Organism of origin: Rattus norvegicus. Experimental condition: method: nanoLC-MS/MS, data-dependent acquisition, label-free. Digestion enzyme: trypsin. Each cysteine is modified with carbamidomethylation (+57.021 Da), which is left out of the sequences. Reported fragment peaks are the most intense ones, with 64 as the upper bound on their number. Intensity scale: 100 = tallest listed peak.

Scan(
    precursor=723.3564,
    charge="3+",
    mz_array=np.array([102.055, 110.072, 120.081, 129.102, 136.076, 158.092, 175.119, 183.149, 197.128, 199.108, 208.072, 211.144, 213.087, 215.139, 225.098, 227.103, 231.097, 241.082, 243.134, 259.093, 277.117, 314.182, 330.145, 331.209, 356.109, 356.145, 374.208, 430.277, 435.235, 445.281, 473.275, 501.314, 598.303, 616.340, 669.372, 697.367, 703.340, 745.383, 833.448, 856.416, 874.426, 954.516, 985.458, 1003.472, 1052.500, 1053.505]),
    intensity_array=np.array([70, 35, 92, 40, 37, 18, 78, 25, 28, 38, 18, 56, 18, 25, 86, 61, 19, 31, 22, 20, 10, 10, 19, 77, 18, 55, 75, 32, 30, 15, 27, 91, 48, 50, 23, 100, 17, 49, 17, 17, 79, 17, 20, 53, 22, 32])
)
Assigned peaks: 175.119 -> y1 +R, 331.209 -> y3 +GV, 430.277 -> y4 +V, 501.314 -> y5 +A, 616.340 -> y6 +D, 745.383 -> y7 +E, 874.426 -> y8 +E, 1003.472 -> y9 +E, 225.098 -> b2 +SH, 435.235 -> b4 +PL, 598.303 -> b5 +Y, 697.367 -> b6 +V, 1052.500 -> b9 +PEE, 158.092 -> y1-NH3, 314.182 -> y3-NH3, 856.416 -> y8-H2O, 985.458 -> y9-H2O, 703.340 -> b12-H2O^2, 669.372 -> a6, 183.149 -> PL-CO internal, 197.128 -> VP internal, 199.108 -> PE-CO internal, 211.144 -> PL internal, 215.139 -> EL-CO internal, 227.103 -> PE internal, 231.097 -> EE-CO internal, 241.082 -> EE-H2O internal, 243.134 -> EL internal, 259.093 -> EE internal, 356.145 -> PEE internal, 374.208 -> PLY internal, 473.275 -> PLYV internal, 102.055 -> immonium E, 110.072 -> immonium H, 136.076 -> immonium Y
Putative IDs:
* SHPLYVPEELEEEDAVGVR 99%
Modified residues: none
Chemical formula: C95H146N24O34
Precursor mass error: +1.9 ppm
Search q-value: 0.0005
Measured neutral mass: 2167.047 Da